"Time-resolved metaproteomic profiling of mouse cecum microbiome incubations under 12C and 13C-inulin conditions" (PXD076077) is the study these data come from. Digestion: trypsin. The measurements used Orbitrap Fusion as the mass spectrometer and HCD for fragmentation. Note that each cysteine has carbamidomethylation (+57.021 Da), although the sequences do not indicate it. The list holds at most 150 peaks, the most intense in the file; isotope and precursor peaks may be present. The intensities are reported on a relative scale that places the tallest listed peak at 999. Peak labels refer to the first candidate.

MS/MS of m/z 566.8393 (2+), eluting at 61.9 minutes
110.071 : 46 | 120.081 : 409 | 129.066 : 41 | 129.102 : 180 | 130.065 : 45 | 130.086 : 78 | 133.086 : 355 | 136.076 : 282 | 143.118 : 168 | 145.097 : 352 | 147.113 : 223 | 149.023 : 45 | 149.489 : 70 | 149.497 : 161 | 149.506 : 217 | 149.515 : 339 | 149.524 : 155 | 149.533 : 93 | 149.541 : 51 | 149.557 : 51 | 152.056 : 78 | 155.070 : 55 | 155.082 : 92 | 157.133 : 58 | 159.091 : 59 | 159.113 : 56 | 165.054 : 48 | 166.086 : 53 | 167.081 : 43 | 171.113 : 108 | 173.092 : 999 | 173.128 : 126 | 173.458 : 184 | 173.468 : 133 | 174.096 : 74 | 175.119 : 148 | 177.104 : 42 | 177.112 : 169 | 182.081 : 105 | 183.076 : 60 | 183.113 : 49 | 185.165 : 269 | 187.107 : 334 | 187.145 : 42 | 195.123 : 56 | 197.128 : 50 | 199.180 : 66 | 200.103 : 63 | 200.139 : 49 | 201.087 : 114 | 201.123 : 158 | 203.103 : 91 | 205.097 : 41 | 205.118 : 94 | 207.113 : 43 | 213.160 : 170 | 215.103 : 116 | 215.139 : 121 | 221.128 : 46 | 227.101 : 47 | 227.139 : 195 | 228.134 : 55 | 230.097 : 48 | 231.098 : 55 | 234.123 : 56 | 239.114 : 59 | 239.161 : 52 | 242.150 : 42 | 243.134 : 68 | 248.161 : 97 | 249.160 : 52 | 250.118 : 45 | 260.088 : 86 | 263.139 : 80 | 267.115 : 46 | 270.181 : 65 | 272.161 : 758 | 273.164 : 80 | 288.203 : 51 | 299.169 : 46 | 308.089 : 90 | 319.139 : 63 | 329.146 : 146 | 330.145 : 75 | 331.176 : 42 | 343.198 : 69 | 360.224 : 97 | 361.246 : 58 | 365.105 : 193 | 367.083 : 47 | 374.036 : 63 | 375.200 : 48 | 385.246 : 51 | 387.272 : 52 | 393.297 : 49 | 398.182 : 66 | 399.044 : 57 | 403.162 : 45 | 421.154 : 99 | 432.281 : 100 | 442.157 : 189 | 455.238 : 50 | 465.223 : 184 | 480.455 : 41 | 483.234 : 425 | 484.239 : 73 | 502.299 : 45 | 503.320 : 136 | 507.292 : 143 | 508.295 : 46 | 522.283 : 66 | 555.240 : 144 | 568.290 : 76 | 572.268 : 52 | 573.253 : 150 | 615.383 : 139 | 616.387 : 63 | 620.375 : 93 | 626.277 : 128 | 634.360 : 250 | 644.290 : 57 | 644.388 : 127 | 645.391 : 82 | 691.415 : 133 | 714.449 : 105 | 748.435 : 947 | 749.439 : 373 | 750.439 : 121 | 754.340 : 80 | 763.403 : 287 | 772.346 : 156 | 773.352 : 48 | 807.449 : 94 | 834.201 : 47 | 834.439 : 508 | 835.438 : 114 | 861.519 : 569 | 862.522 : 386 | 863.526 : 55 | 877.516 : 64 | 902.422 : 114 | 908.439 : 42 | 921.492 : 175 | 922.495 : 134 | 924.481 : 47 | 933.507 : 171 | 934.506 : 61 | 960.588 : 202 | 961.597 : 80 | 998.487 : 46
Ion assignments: immonium F at 120.08, y1-H2O at 129.10, y1-NH3 at 130.09, a2 at 145.10, y1 at 147.11, b2-H2O at 155.08, b2 at 173.09, int. IGA at 242.15, int. VIG at 270.18, b3 at 272.16, b3 isotope at 273.16, y3-NH3 at 343.20, y3 at 360.22, int. LFN at 375.20, b4 at 385.25, y4 at 507.29, y4 isotope at 508.30, y5 at 620.38, y6 at 691.42, y7 at 748.44, y7 isotope at 749.44, y7 2nd isotope at 750.44, y8 at 861.52, y8 isotope at 862.52, y8 2nd isotope at 863.53, y9 at 960.59, y9 isotope at 961.60
Matches:
1) TAVIGALFNVK: 99%
Mods: none | Theoretical neutral mass: 1131.6652 Da | Precursor error: -1.0 ppm | Explained intensity: 34% | Bond coverage: 8 of 10 | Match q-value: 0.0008